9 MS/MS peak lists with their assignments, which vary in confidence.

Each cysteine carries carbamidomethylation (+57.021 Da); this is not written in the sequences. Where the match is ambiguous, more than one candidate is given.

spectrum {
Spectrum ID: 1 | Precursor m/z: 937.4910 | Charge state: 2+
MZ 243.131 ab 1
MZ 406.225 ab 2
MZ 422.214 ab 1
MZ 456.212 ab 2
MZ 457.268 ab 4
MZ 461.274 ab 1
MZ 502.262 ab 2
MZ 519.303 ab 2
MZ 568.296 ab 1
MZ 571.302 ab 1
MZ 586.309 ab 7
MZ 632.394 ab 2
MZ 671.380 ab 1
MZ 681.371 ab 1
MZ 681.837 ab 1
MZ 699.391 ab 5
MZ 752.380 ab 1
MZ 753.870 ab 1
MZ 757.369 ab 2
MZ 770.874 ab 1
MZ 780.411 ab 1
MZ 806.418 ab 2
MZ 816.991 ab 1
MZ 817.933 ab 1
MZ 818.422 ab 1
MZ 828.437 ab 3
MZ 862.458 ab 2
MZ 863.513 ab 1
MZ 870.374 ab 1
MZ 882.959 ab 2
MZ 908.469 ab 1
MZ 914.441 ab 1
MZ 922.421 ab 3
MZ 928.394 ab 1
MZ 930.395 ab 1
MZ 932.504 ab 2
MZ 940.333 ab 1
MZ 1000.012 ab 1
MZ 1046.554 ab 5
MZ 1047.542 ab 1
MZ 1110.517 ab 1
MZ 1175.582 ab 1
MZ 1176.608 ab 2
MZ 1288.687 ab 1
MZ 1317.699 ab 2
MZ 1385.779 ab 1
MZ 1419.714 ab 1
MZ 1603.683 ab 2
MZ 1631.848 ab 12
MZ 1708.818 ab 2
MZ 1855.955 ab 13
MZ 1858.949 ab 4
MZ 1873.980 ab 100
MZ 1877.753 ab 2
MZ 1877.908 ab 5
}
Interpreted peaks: y4 (406.225) | y5 +L (519.303) | y6 +L (632.394) | y9 +AND (932.504) | y10 +N (1046.554) | y11 +E (1175.582) | y12 +L (1288.687) | y14 +K(hib)E (1631.848) | b2 +LE (243.131) | b3 +K(hib) (457.268) | b4 +E (586.309) | b5 +L (699.391) | b6 +E (828.437) | b4-H2O (568.296) | b5-H2O (681.371) | b9-NH3 (1110.517) | precursor (1873.980)
Proposed sequence: LEK(hib)ELENANDLLSATK (0.90)
Measured neutral mass: 1872.967 Da

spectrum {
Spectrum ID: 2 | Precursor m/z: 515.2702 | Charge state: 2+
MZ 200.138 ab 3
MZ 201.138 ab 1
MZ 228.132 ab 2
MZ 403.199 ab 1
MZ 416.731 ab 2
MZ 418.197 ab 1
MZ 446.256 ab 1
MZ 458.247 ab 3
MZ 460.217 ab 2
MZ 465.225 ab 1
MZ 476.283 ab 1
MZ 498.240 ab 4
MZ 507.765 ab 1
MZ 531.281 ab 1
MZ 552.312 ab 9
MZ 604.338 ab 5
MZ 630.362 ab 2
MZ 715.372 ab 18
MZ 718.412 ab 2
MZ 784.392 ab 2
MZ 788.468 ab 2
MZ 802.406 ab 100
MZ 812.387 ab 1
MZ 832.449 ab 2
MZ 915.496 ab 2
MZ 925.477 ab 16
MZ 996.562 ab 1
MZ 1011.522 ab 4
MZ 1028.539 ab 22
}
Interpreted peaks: y3 +K(hib)YR (552.312) | y4 +Y (715.372) | y5 +S (802.406) | y6 +I (915.496) | y6 2+ (458.247) | b2 +NI (228.132) | y5-H2O (784.392) | b4-H2O (460.217) | a2 (200.138)
Proposed sequence: NISYK(hib)YR (0.90)
Measured neutral mass: 1028.526 Da

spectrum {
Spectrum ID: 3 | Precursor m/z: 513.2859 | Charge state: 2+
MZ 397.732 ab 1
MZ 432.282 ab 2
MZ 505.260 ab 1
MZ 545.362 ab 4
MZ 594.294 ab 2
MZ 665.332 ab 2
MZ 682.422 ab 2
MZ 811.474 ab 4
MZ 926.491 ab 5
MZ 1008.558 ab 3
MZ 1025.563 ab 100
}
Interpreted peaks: y3 +AK(hib)K (432.282) | y4 +L (545.362) | y5 +H (682.422) | y6 +E (811.474) | y7 +D (926.491) | b5 (594.294) | b6 +A (665.332) | precursor (1025.563)
Proposed sequence: VDEHLAK(hib)K (0.85)
Measured neutral mass: 1024.557 Da

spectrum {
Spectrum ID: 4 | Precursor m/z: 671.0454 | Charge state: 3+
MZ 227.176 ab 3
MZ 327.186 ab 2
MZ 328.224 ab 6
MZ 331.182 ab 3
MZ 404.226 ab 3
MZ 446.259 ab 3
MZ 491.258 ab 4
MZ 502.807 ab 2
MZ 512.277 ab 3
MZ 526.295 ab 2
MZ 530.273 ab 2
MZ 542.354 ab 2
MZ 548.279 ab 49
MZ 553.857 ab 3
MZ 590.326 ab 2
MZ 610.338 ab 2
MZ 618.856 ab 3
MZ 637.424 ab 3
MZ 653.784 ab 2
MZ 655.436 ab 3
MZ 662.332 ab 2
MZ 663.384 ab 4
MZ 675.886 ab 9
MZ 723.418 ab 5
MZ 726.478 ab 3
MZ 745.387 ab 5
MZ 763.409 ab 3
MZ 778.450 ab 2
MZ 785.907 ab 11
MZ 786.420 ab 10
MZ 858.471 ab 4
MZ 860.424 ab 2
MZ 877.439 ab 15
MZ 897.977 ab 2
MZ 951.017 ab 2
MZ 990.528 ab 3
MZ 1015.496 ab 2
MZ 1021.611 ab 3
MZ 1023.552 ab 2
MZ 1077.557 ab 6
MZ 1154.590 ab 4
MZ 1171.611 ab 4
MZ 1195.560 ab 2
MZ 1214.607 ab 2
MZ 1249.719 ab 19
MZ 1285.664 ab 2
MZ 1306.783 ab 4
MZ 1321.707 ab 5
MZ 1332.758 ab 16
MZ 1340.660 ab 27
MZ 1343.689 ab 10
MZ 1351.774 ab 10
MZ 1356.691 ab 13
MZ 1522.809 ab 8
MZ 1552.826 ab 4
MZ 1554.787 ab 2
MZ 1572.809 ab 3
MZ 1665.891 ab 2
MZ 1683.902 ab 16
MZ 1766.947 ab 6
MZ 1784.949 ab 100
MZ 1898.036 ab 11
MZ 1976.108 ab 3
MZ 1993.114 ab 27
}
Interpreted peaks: y4 (404.226) | y5 +S (491.258) | y6 +G (548.279) | y7 2+ +L (331.182) | y9 +DT (877.439) | y10 +I (990.528) | y11 +S (1077.557) | y12 +H (1214.607) | y13 +A (1285.664) | y14 +A (1356.691) | y15 2+ +K(hib) (785.907) | y16 +L (1683.902) | y17 +T (1784.949) | y18 +L (1898.036) | b2 +LL (227.176) | b3 +T (328.224) | b5 +LK(hib) (655.436) | b6 +A (726.478) | b9 +AHS (1021.611) | b11 +ID (1249.719) | b12 2+ +T (675.886) | y6-H2O (530.273) | y8-NH3 (745.387) | y15-H2O (1552.826) | y16-H2O (1665.891) | y17-H2O (1766.947) | b5-H2O (637.424) | b12-H2O (1332.758) | b13-H2O 2+ (723.418) | internal-LTLK(hib) (542.354)
Proposed sequence: LLTLK(hib)AAHSIDTLGSASAR (0.90)
Measured neutral mass: 2010.114 Da

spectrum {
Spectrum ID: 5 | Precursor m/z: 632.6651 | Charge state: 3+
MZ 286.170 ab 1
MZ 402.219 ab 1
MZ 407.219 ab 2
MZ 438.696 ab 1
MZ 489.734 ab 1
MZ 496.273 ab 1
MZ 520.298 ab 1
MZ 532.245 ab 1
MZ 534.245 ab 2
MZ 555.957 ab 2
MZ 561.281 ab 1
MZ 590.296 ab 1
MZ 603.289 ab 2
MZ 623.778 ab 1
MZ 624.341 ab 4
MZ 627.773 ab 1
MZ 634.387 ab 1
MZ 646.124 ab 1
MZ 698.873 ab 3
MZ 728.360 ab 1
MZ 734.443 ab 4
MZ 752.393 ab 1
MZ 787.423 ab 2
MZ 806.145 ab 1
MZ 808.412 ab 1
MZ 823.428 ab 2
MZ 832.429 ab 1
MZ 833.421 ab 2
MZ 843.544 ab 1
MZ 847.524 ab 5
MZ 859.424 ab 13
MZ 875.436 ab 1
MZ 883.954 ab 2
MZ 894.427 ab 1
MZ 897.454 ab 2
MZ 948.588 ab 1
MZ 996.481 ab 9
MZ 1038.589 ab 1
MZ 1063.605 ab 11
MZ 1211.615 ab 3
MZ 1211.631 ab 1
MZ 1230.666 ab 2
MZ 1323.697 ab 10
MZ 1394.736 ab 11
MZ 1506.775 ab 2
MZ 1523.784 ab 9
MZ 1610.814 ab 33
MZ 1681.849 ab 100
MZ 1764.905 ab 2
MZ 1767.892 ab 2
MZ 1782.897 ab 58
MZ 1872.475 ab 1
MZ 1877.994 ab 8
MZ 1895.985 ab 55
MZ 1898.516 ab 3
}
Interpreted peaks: y6 (859.424) | y7 +H (996.481) | y9 +LK(hib) (1323.697) | y10 +A (1394.736) | y11 +E (1523.784) | y12 +S (1610.814) | y13 +A (1681.849) | y14 +T (1782.897) | y13-H2O 2+ (832.429) | precursor (1895.985)
Proposed sequence: ITASEALK(hib)HPWICQR (0.90)
Measured neutral mass: 1894.973 Da

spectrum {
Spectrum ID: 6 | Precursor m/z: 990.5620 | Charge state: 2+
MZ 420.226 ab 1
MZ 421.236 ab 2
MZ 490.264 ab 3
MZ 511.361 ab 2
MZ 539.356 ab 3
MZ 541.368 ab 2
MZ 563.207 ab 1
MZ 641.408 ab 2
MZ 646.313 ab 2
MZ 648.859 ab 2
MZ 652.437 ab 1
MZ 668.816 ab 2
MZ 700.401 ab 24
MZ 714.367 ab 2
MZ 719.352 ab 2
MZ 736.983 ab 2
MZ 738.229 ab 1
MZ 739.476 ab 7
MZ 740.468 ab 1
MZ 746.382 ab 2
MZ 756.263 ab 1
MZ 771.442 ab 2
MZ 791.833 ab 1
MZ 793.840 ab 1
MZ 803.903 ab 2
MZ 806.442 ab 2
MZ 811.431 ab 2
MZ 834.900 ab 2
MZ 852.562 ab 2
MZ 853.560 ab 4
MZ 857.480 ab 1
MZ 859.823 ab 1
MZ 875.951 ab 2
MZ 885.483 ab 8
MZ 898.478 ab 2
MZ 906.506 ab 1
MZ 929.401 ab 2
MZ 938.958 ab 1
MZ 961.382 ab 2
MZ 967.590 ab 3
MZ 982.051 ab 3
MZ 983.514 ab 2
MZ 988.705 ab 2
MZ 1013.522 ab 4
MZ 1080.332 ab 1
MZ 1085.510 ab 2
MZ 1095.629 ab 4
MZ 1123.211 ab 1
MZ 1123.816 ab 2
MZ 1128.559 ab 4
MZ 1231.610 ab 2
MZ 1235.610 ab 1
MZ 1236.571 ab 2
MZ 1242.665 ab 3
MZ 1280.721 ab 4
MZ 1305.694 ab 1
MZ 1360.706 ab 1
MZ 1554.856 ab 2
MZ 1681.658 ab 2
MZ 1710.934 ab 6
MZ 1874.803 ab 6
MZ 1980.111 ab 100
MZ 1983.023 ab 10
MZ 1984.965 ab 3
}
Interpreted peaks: y5 (490.264) | y7 +PL (700.401) | y8 +A (771.442) | y10 +GG (885.483) | y11 +Q (1013.522) | y12 +D (1128.559) | y15 +IK(lac)L (1554.856) | y16 2+ +G (806.442) | y17 +V (1710.934) | b6 (539.356) | b7 +K(lac) (739.476) | b8 +L (852.562) | b9 +D (967.590) | b10 +Q (1095.629) | b13 +GGA (1280.721) | y9-NH3 (811.431) | a6 (511.361) | precursor-NH3 2+ (982.051) | precursor (1980.111)
Proposed sequence: GIVVGIK(lac)LDQGGAPLAGTNK (0.90)
Measured neutral mass: 1979.109 Da

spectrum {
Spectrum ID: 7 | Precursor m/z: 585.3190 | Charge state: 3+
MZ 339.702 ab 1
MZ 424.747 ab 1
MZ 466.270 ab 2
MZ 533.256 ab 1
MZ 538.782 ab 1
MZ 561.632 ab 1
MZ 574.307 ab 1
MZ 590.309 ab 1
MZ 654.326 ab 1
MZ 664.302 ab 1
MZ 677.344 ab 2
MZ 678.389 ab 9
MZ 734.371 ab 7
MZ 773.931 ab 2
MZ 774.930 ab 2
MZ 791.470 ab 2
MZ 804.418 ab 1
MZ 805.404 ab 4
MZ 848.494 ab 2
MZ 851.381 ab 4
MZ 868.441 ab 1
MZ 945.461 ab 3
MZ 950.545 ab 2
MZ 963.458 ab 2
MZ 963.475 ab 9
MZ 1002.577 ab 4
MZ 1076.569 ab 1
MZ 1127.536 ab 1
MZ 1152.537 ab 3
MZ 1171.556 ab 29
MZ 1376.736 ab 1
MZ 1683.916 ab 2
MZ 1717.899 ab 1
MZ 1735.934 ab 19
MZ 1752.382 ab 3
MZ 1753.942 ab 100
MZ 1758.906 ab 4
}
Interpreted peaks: y5 (590.309) | y6 +S (677.344) | y7 +G (734.371) | y8 +A (805.404) | y10 +GT (963.475) | y11 +L (1076.569) | y11 2+ (538.782) | b6 (678.389) | b6 2+ (339.702) | b7 +L (791.470) | b8 +G (848.494) | b8 2+ (424.747) | b16 2+ (804.418) | y10-H2O (945.461) | b9-H2O 2+ (466.270) | b10-H2O (1002.577) | b12-NH3 2+ (574.307) | precursor (1753.942)
Proposed sequence: AHGLK(lac)VLGTAGSEEGKK (0.80)
Measured neutral mass: 1752.935 Da

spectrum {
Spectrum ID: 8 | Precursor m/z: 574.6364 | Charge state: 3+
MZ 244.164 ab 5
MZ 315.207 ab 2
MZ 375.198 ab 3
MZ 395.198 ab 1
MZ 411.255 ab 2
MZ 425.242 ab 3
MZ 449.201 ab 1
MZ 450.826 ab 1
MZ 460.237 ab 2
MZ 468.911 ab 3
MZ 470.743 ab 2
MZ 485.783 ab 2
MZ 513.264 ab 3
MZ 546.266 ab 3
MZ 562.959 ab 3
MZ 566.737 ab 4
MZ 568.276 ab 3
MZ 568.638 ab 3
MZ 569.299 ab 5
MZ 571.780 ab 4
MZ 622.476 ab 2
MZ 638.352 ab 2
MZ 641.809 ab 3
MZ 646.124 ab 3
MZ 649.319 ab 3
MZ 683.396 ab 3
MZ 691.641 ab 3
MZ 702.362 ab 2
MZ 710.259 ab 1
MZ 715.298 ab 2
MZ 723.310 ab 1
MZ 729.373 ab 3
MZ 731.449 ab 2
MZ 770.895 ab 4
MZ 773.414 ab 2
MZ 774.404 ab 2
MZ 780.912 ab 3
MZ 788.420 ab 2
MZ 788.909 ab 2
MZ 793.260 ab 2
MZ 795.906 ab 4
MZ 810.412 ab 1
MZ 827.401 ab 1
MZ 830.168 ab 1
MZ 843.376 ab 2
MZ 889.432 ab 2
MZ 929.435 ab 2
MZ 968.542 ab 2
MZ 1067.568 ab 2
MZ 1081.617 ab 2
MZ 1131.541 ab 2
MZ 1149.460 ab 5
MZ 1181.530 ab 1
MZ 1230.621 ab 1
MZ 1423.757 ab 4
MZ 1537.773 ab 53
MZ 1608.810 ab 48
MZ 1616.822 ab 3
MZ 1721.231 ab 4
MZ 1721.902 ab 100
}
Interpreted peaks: y2 +PK (244.164) | y3 +A (315.207) | y7 (968.542) | y8 +L (1081.617) | y10 2+ +GH (638.352) | y12 +DM(ox) (1537.773) | y12 3+ (513.264) | y13 +A (1608.810) | b9 (1131.541) | y4-NH3 (411.255) | y13-H2O 2+ (795.906) | precursor-H2O 3+ (568.638)
Proposed sequence: IADM(ox)GHLK(hib)YYLAPK (0.85)
Measured neutral mass: 1720.887 Da

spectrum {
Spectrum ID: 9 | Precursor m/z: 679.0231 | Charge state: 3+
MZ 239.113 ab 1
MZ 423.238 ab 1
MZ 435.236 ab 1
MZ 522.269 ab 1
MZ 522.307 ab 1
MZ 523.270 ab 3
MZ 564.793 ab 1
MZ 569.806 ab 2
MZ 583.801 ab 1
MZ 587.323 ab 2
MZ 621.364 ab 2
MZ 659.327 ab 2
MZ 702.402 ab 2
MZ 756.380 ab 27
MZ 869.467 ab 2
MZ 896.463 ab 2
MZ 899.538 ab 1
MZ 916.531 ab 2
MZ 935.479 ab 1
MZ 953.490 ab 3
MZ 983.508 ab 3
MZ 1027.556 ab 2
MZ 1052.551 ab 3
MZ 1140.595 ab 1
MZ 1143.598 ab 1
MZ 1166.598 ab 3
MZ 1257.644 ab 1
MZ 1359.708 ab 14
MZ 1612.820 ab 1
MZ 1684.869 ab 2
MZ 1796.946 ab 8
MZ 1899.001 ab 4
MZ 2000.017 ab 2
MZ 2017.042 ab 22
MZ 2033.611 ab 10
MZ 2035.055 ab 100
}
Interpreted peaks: y3 +PYR (435.236) | y4 +S (522.269) | y5 +H (659.327) | y6 +P (756.380) | y7 +I (869.467) | y8 +N (983.508) | y14 (1612.820) | y16 +IA (1796.946) | b2 +HT (239.113) | b4 +IA (423.238) | b5 +V (522.307) | b6 +V (621.364) | b8 +W(diox)G (896.463) | b9 +G (953.490) | b10 +V (1052.551) | b11 +N (1166.598) | b11 2+ (583.801) | b9-H2O (935.479) | b13-NH3 (1359.708) | precursor (2035.055)
Proposed sequence: HTIAVVW(diox)GGVNIPHSPYR (0.85)
Measured neutral mass: 2034.047 Da

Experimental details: Biological source: Mus musculus. Protease used: trypsin. The mass spectrometer was timsTOF Pro. The software merged each recognised isotope cluster into one peak at charge 1.